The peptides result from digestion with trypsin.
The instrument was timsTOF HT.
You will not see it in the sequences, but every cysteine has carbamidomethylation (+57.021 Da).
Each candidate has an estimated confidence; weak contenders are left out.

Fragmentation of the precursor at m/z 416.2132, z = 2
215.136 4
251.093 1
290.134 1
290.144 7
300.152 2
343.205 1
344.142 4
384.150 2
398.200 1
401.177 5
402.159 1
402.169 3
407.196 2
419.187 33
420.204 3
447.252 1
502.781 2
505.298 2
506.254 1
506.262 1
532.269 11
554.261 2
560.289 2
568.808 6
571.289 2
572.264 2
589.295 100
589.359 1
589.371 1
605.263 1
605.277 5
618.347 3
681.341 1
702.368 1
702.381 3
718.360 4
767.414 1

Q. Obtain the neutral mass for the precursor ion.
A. 830.412 Da; that is (m/z − 1.00728) times 2.

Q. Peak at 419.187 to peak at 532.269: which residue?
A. Difference 113.082, in line with leucine or isoleucine (L/I) (residue mass 113.084).

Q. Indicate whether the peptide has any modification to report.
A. No, there is none to report.

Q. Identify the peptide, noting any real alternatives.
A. EIGLEDR 99%

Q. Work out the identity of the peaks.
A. a2 = 215.14; y2 = 290.14; b3 = 300.15; y3-18 = 401.18; y3-17 = 402.16; y3 = 419.19; y4 = 532.27; y5-18 = 571.29; y5-17 = 572.26; y5 = 589.30; y6 = 702.38

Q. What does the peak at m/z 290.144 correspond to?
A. The peak at m/z 290.144 comes from y2, that is, the last 2 residues (DR), charge 1+.

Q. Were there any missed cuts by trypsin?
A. No.

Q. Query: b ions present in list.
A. b3.